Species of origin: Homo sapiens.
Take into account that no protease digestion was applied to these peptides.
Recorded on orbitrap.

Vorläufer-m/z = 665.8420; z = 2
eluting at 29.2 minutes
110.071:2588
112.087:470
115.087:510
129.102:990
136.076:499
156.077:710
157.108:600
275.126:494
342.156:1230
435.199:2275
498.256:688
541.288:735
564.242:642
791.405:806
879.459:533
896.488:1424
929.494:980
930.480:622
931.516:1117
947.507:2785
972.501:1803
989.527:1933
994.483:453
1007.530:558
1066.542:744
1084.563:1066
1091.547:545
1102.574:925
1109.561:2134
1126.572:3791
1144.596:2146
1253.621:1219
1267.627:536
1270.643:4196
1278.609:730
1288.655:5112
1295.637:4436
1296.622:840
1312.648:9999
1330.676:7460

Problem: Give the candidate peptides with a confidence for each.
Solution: RYDEIRRHW (confident)

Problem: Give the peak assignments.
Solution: 110.071 is Imm-H, 112.087 is Imm-R-NH3, 136.076 is Imm-Y, 342.156 is y2, 435.199 is b3, 498.256 is y3, 564.242 is b4, 879.459 is y6-NH3, 896.488 is y6, 972.501 is b7-NH3, 989.527 is b7, 994.483 is y7-NH3, 1109.561 is b8-NH3, 1330.676 is p

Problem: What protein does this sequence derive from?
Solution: Large ribosomal subunit protein eL8 (RPL7A, P62424), residues 229 to 237.